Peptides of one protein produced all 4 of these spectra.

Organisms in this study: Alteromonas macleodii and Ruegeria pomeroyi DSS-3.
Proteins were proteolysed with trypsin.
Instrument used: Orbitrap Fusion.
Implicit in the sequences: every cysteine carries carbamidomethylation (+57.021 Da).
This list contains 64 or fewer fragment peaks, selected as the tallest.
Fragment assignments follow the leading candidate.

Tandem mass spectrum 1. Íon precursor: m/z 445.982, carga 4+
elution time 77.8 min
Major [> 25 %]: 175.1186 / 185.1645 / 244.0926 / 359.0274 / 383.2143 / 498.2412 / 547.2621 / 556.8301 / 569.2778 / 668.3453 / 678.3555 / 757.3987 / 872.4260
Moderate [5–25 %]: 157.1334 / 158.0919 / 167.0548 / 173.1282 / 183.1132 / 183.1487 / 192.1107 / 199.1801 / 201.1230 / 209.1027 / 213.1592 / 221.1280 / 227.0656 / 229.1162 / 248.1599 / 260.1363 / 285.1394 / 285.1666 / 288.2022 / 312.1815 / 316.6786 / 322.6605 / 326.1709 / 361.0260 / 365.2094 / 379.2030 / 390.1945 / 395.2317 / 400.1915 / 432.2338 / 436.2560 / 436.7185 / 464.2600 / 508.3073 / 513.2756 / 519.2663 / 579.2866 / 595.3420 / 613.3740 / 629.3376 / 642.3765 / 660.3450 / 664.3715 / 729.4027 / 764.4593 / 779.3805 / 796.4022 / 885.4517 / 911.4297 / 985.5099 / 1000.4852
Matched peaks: y1 +R 175.1186; y2 +H 312.1815; y3 +A 383.2143; y3++ 192.1107; y4 +D 498.2412; y5 +A 569.2778; y5++ 285.1394; y6 +V 668.3453; y7 +Q 796.4022; y8 +D 911.4297; b2 +ID 229.1162; b4 +QR 513.2756; b5 +F 660.3450; b6 +P 757.3987; b6++ 379.2030; b8 +LD 985.5099; y1-NH3 158.0919; y7-NH3 779.3805; y7-NH3++ 390.1945; a2 201.1230; a6 729.4027; int. AH 209.1027; int. DQ 244.0926; int. QR 285.1666; int. PLD 326.1709; int. DQR 400.1915; int. QRF 432.2338; int. DQRF 547.2621
Top hit: IDQRFPLDQVADAHR
P(correct): 99%

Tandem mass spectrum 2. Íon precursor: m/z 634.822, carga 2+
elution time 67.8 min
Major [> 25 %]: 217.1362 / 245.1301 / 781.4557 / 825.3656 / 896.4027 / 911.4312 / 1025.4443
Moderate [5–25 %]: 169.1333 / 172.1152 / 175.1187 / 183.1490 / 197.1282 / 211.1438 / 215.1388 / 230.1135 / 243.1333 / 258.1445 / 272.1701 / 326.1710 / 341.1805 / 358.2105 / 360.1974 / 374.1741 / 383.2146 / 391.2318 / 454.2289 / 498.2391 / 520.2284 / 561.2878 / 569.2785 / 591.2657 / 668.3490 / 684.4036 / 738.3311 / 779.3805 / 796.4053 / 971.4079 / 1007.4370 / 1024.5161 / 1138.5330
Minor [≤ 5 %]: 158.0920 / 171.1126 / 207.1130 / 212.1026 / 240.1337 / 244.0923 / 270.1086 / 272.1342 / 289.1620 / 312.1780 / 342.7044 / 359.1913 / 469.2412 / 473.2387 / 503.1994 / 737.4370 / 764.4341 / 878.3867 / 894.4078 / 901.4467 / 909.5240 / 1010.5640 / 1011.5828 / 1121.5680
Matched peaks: y1 +R 175.1187; y2 +H 312.1780; y3 +A 383.2146; y4 +D 498.2391; y5 +A 569.2785; y6 +V 668.3490; y7 +Q 796.4053; y8 +D 911.4312; y9 +L 1024.5161; y10 +P 1121.5680; y10++ 561.2878; b2 +FP 245.1301; b3 +L 358.2105; b4 +D 473.2387; y1-NH3 158.0920; y7-NH3 779.3805; y8-NH3 894.4078; a2 217.1362; int. VA 171.1126; int. PL-CO 183.1490; int. PL 211.1438; int. DQ 244.0923; int. PLD 326.1710; int. PLDQ 454.2289
Top hit: FPLDQVADAHR
P(correct): 99%
Likely interfering peptide: MIEASFACANR [z=2] - y2 289.1620; y3 360.1974; b3 374.1741; y4 520.2284; y5 591.2657; y6 738.3311; y7 825.3656; y8 896.4027; y9 1025.4443; y10 1138.5330

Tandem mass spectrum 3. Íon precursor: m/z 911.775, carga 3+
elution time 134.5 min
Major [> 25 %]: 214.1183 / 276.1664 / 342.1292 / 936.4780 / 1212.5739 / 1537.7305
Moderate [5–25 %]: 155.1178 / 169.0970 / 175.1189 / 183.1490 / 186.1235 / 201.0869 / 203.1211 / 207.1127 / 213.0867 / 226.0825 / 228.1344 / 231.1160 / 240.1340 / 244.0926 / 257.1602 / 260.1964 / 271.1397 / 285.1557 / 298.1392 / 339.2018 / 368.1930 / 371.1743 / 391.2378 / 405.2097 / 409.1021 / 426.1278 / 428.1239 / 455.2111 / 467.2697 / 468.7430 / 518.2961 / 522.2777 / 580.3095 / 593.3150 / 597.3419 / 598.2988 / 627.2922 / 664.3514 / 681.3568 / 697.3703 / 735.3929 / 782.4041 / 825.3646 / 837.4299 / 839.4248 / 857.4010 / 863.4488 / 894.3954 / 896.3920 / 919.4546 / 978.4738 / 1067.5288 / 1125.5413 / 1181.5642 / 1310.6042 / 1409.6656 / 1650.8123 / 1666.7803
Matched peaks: y2 +LK 260.1964; y3 +M 391.2378; y4 +M 522.2777; y5 +A 593.3150; y6 +A 664.3514; y7 +A 735.3929; y8 +Q 863.4488; y9 +D 978.4738; y10 +F 1125.5413; y11 +S 1212.5739; y15 1666.7803; b2 +VM 231.1160; b6 598.2988; b7 +V 697.3703; b8 +C 857.4010; b10 +PL 1067.5288; a2 203.1211; int. AAA 214.1183; int. PAA 240.1340; int. AAQ 271.1397; int. PDE 342.1292; int. PAAQ 368.1930; int. CPL 371.1743; int. LPDE 455.2111; int. PAAQVC 627.2922
Top hit: VMPAAQVCPLPDEISFDQAAAMMLK
P(correct): 99%

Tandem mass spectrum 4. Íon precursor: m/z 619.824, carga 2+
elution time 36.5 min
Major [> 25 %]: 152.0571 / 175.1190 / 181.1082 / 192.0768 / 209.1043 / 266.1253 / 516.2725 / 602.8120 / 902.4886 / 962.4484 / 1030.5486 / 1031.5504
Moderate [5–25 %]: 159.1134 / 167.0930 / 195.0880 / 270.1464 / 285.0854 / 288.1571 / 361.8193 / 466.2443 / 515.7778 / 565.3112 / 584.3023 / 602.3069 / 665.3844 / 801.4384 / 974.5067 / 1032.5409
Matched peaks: y1 +R 175.1190; y4 +INY 565.3112; y6 +HV 801.4384; y7 +T 902.4886; y9 +GA 1030.5486; y9++ 515.7778; y10++ +H 584.3023; b2 +AH 209.1043; b3 +G 266.1253; a2 181.1082; int. HG-CO 167.0930; int. HG 195.0880; y9 isotope 1031.5504
Top hit: AHGATHVINYR
P(correct): 99%

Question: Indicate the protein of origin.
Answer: Quinone oxidoreductase, putative (SPO0232, Q5LX26, Ruegeria pomeroyi).

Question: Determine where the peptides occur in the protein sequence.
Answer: VMPAAQVCPLPDEISFDQAAAMMLK (102-126), AHGATHVINYR (185-195), IDQRFPLDQVADAHR (298-312), FPLDQVADAHR (302-312).

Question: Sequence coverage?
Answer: covered=51; length=327 residues; coverage=16%